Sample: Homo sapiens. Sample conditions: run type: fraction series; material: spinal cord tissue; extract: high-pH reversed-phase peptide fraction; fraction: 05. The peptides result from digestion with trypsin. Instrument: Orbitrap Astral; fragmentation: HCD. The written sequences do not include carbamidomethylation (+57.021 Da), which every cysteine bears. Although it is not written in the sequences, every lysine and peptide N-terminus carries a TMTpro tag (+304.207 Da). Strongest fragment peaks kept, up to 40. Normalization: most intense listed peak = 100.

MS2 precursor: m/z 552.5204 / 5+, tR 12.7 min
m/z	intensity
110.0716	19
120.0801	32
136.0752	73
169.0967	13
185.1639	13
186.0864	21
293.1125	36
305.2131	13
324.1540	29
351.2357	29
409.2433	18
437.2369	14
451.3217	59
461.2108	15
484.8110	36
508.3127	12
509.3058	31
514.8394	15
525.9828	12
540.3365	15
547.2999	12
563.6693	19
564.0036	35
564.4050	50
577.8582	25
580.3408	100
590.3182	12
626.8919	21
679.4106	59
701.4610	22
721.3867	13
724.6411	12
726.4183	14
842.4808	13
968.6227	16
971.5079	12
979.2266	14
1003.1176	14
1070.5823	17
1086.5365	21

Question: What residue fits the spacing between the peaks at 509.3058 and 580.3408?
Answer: The spacing of 71.0350 matches alanine (A), whose residue mass is 71.0371.

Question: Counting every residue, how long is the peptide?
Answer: Peptide length = 20 residues.

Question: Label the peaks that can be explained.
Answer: 110.0716: Imm-H, 120.0801: Imm-F, 136.0752: Imm-Y, 169.0967: internal PA, 186.0864: internal GQ, 293.1125: internal YE, 305.2131: cleaved tag, 324.1540: internal PPE, 351.2357: y3^2, 437.2369: internal PPEL, 451.3217: y1, 484.8110: y6^2, 509.3058: b2, 540.3365: y7-NH3^2, 563.6693: y13^3, 564.0036: y13^3 isotope, 564.4050: y2, 580.3408: b3, 626.8919: y9^2, 679.4106: b4, 701.4610: y3, 842.4808: b5, 968.6227: y6, 971.5079: b6, 1070.5823: b7

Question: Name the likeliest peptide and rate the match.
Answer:
  GFAVYEVPPELVGQPAVHLK 0.99

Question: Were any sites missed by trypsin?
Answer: No missed sites.